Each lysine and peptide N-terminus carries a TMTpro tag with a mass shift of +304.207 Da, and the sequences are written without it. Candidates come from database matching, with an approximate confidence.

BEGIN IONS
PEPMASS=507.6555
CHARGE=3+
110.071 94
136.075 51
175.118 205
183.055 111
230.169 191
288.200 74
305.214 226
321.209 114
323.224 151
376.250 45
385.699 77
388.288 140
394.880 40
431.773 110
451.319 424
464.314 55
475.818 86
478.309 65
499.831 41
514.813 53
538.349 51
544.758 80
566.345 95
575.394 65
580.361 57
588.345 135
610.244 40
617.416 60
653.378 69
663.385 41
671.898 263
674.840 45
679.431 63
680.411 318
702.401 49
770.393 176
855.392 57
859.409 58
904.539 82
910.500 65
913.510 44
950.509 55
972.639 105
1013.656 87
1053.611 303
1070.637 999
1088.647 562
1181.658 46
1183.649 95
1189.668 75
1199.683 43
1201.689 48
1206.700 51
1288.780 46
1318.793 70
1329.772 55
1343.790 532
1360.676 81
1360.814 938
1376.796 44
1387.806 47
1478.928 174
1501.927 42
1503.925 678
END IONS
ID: RRPQLDK (moderate) / RRPQIDK (very low)
Fragment annotation (top candidate): 305.214 = intact tag | 451.319 = y1 | 478.309 = b5++ | 566.345 = y2 | 617.416 = b2 | 679.431 = y3 | 904.539 = y5 | 1053.611 = b6-NH3 | 1070.637 = b6

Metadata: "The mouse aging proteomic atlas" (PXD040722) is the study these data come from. This one is from Mus musculus. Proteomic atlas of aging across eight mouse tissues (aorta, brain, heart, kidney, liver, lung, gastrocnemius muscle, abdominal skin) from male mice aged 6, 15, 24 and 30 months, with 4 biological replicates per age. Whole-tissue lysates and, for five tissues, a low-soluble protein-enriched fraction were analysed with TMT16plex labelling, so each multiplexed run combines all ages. Sample conditions: strain: C57BL/6J; genotype: wild type; mixed in run: ages 6, 15, 24 and 30 months. The protease used was trypsin. Run on Orbitrap Fusion Lumos.